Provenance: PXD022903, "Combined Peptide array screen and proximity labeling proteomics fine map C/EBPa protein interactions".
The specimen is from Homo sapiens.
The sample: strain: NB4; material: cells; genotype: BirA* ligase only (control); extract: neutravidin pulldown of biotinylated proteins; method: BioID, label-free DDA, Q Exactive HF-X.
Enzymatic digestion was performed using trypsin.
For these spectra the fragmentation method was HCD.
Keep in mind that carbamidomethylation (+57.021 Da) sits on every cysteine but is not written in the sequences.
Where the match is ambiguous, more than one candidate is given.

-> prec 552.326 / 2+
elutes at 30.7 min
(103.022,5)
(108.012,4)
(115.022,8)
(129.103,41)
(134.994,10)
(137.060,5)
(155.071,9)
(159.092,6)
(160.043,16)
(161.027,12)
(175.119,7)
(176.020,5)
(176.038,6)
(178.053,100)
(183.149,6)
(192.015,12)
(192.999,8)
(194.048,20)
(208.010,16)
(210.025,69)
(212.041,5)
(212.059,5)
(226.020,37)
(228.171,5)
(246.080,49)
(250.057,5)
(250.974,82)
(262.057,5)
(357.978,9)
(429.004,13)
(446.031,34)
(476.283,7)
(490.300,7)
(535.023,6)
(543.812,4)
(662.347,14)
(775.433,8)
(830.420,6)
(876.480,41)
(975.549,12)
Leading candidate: KVTLGDTLTR
Match confidence: 90%
Close rivals: -
Mods: none
Formula: C47H86N14O16
Calculated monoisotopic mass: 1102.6346 Da
Intensity explained: 14%
Protein match: Apoptotic chromatin condensation inducer in the nucleus (ACIN1, Q9UKV3)
Neutral mass: 1102.637 Da
Stretches of unproven order: G5-D6, T7-T9
Peak labels: y1+ = 175.12 | b2+ = 228.17 | y4+ = 490.30 | p-NH3++ = 543.81 | y6+ = 662.35 | y7+ = 775.43 | y8+ = 876.48 | y9+ = 975.55